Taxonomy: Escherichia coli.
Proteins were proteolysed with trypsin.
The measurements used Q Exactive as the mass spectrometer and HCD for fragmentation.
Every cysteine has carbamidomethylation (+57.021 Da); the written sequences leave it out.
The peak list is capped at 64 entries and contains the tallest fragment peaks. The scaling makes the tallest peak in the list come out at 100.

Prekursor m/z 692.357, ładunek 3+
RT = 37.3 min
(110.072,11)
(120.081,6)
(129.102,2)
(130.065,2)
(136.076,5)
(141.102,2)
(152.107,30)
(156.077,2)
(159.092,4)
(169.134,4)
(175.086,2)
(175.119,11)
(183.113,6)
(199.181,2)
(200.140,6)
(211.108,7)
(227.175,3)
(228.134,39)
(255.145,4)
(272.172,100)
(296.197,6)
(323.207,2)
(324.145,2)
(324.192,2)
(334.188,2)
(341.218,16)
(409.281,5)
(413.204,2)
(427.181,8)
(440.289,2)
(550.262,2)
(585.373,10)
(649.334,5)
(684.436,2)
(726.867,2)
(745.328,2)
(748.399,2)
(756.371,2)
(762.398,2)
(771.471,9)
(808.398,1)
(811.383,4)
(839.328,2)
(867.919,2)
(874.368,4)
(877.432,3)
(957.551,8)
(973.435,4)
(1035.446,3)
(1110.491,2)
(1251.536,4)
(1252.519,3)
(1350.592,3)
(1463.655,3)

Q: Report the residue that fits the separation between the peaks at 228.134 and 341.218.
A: Observed 113.084, residue mass 113.084, matched to leucine or isoleucine (L/I).

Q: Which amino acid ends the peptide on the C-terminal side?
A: R, arginine.

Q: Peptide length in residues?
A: The peptide is 17 residues long.

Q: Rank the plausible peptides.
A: LNLLVTDK[+68.0262]HVEGWDDPR
Posterior probability: 0.99
Other possibilities: none in contention

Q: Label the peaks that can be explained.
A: 272.172 = y2, 228.134 = b2, 341.218 = b3, 175.119 = y1, 110.072 = Imm-H, 211.108 = b2-17, 200.140 = a2, 159.092 = Imm-W, 255.145 = y2-17, 874.368 = y7, 973.435 = y8, 811.383 = y13^2, 227.175 = int. LL, 334.188 = int. K[+68.0262]H, 199.181 = int. LL-28, 745.328 = y6, 1110.491 = y9, 550.262 = int. TDK[+68.0262]H, 867.919 = y14^2, 413.204 = int. TDK[+68.0262], 324.192 = b3-17, 323.207 = b3-18, 440.289 = int. NLLV

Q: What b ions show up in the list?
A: b2 and b3.